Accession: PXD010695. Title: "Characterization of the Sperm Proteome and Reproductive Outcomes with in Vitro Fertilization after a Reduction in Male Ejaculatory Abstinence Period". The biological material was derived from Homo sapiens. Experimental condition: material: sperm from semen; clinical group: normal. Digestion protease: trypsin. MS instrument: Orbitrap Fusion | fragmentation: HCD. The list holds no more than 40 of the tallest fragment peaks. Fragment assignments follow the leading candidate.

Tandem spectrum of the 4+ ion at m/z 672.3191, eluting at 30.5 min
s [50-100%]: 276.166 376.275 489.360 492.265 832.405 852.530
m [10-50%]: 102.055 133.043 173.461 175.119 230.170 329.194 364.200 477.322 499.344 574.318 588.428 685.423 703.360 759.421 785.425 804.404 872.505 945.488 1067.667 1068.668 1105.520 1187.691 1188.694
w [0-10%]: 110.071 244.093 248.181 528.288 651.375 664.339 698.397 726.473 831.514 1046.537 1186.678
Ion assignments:
* 376.275 = y1 +K[TMT6plex]
* 489.360 = y2 +L
* 588.428 = y3 +V
* 831.514 = y5 +NE
* 574.318 = b3 +[TMT6plex]-GTW
* 703.360 = b4 +E
* 832.405 = b5 +E
* 945.488 = b6 +L
* 1105.520 = b7 +C[Carbamidomethyl]
* 804.404 = a5
* 102.055 = imm E
* 133.043 = imm C(cam)
* 230.170 = intact tag
Putative peptide: [TMT6plex]-GTWEELC[Carbamidomethyl]NSC[Carbamidomethyl]EMENEVLK[TMT6plex]
P(correct): 0.99
Runners-up: none in contention
Chemical formula: C107[13C]8H182N26[15N]2O39S3; Theoretical neutral mass: 2685.2490 Da; Backbone bonds with an ion: 9 of 17; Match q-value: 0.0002; Taxon: Homo sapiens; Residues whose order the peaks leave open: G1-W3, N8-E13, N14-E15